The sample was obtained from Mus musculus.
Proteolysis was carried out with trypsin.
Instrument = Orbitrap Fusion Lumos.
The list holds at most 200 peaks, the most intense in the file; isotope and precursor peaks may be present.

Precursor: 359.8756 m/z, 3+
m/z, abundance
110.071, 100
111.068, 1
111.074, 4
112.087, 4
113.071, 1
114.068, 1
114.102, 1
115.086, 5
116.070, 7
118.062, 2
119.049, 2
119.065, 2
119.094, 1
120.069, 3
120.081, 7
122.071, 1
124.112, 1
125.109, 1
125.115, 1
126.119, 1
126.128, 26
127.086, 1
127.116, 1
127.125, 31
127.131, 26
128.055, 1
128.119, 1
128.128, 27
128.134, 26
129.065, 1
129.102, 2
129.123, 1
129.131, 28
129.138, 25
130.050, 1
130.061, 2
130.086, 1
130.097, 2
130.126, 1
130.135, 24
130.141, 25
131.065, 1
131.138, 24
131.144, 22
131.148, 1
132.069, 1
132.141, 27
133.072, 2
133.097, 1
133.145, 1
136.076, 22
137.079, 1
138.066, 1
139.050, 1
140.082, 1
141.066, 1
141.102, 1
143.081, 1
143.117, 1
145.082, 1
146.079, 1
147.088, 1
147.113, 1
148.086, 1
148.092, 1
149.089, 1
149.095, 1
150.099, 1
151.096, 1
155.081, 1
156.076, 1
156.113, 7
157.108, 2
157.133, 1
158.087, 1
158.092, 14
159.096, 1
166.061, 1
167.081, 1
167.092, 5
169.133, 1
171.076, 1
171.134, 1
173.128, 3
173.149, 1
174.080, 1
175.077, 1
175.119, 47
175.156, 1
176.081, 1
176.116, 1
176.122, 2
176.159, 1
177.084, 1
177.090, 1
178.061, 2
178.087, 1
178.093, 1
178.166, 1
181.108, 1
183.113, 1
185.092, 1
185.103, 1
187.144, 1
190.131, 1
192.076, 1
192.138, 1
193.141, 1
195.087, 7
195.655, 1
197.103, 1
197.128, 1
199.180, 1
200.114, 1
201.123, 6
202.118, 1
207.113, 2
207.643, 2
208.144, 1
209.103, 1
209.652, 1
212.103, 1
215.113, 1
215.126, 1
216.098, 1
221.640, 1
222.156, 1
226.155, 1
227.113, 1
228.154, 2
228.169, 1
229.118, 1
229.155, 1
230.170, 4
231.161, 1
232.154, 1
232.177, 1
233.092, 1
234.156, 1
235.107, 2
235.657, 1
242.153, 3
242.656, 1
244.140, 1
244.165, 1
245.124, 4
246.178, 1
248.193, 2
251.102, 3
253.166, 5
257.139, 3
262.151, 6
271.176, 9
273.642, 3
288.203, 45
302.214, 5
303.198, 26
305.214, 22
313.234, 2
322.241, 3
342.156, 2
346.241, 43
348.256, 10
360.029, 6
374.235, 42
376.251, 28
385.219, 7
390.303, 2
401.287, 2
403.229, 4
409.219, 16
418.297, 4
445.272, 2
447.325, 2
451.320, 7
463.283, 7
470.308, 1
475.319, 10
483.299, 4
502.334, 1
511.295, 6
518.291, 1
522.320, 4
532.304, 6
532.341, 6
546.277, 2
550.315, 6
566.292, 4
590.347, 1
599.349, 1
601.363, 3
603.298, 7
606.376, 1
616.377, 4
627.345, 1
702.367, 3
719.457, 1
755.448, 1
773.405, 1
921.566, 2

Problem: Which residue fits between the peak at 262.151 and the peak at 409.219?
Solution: Subtraction gives 147.068, which matches the residue mass of phenylalanine (F) (147.068).

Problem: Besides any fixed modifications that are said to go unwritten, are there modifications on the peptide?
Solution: Yes. Modification list: a TMTpro tag on the N-terminus.

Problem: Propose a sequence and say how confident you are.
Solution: (+304.21)-AVGHFSR
Confidence in the match: 0.99

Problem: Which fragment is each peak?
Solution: H immonium (110.071), H immonium iso1 (111.074), R-NH3 immonium (112.087), F immonium (120.081), reporter ion (126.119), reporter ion (126.128), reporter ion (127.125), reporter ion (127.131), reporter ion (128.128), reporter ion (128.134), reporter ion (129.131), reporter ion (129.138), reporter ion (130.135), reporter ion (130.141), reporter ion (131.138), reporter ion (131.144), reporter ion (131.148), reporter ion (132.141), reporter ion (133.145), y1-H2O (157.108), y1-NH3 (158.092), y1-NH3 iso1 (159.096), y1 (175.119), y2-H2O (244.140), y2-NH3 (245.124), y2 (262.151), y4++ (273.642), cleaved tag (305.214), internal-GHF (342.156), a1 (348.256), b1 (376.251), y3 (409.219), a2 (447.325), b2 (475.319), b3 (532.341), y4 (546.277), y5 (603.298), y6 (702.367)

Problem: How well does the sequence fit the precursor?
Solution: -0.2 ppm, based on a calculated m/z of 359.8757.

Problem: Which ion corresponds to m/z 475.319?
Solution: The identity of the m/z 475.319 peak is b2: the first 2 residues (AV), charge 1+.

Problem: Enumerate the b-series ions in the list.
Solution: b1, b2 and b3.

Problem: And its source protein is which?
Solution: eEF1A lysine and N-terminal methyltransferase (Mettl13, Q91YR5), residues 170 to 176.